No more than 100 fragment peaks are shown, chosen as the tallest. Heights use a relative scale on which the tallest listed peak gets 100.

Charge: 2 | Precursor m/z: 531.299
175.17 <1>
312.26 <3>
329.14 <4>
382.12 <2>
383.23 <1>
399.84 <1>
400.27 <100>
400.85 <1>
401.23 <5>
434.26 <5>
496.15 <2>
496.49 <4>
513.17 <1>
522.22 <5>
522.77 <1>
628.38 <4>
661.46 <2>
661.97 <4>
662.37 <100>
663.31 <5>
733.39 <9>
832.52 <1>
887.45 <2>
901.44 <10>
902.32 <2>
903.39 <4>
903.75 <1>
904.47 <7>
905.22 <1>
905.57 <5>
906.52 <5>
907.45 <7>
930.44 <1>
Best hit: [+304.2071]-ELDAPGR 99%
PTMs: a TMTpro tag on the N-terminus | Molecular formula: C39[13C]7H77N11[15N]2O15 | Calculated monoisotopic mass: 1060.5838 Da | Backbone bonds with an ion: 4 of 6 | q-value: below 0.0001 | Species: Streptomyces formicae | Precursor neutral mass: 1060.583 Da
What each peak is: y1 at 175.17, y3 at 329.14, y4 at 400.27, y6 at 628.38, b1 at 434.26, b3 at 662.37, b4 at 733.39, b6 at 887.45, y3-NH3 at 312.26, p-H2O²⁺ at 522.22, b3+i at 663.31

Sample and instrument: The sample material stems from Streptomyces formicae. Recorded for this sample: material: whole-cell biomass; medium: SFM agar; time: 5 days growth. Protease for the digest: trypsin. Spectra were recorded on Orbitrap Eclipse using CID fragmentation. Expect fragment mass errors of up to 0.5 m/z.